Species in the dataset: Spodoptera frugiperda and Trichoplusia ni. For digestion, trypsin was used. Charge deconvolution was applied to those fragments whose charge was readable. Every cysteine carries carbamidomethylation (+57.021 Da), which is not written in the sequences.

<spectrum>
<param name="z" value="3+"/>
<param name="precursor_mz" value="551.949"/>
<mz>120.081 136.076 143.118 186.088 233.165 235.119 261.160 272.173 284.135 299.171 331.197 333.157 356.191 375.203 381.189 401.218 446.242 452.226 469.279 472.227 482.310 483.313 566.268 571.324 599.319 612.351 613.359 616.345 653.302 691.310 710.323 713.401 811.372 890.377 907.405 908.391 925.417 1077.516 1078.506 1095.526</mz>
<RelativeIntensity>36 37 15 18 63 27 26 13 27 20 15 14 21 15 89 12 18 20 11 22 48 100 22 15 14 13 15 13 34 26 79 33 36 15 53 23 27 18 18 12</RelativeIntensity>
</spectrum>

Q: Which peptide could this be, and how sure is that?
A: {"LFNALGINTGSNAPHQ": "99%"}

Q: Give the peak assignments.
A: 120.081 [imm F] | 186.088 [int NA] | 233.165 [a2] | 235.119 [int PH] | 261.160 [b2] | 284.135 [y2] | 299.171 [int NAL] | 333.157 [int FNA] | 356.191 [int NALG] | 375.203 [b3] | 381.189 [y3] | 446.242 [b4] | 452.226 [y4] | 566.268 [y5] | 599.319 [b6-NH3] | 616.345 [b6] | 653.302 [y6] | 710.323 [y7] | 811.372 [y8] | 907.405 [y9-H2O] | 908.391 [y9-NH3] | 925.417 [y9] | 1077.516 [y11-H2O] | 1078.506 [y11-NH3] | 1095.526 [y11]

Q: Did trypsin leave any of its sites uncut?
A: None present.

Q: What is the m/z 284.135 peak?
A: The signal at m/z 284.135 corresponds to y2, namely the last 2 residues (HQ), charge 1+.